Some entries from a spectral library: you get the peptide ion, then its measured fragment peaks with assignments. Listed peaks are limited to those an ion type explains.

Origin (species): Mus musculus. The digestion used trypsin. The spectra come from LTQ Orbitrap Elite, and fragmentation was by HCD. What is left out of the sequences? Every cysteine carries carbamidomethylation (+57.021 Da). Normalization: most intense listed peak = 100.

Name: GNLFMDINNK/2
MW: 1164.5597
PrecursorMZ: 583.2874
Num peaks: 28
120.081 22 Imm-F
129.102 13 y1-H2O
144.077 4 a2
147.113 5 y1
155.045 21 b2-NH3
172.072 100 b2
200.139 4 NL-CO internal
228.135 5 NL internal
229.093 4 NN internal
244.129 6 y2-NH3
247.075 8 MD internal
257.161 13 a3
261.157 23 y2
268.130 5 b3-NH3
285.156 27 b3
343.162 5 DIN internal
358.173 15 y3-NH3
360.159 4 MDI internal
375.200 32 y3
394.144 16 FMD internal
488.283 21 y4
507.228 5 LFMD internal
603.310 24 y5
717.326 6 y6-NH3
734.351 52 y6
864.394 5 y7-NH3
881.419 38 y7
994.504 5 y8
P(correct): 99%

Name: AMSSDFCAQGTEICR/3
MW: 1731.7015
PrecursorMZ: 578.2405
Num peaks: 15
120.080 39 Imm-F
133.042 26 Imm-C(cam)
175.090 53 a2
175.118 26 y1
203.084 28 b2
335.148 17 y2
448.235 26 y3
678.321 18 y5
717.336 17 y6-H2O
735.346 100 y6
845.402 14 y7-H2O
846.381 23 y7-NH3
863.412 33 y7
917.416 12 y8-NH3
934.440 29 y8
P(correct): 99%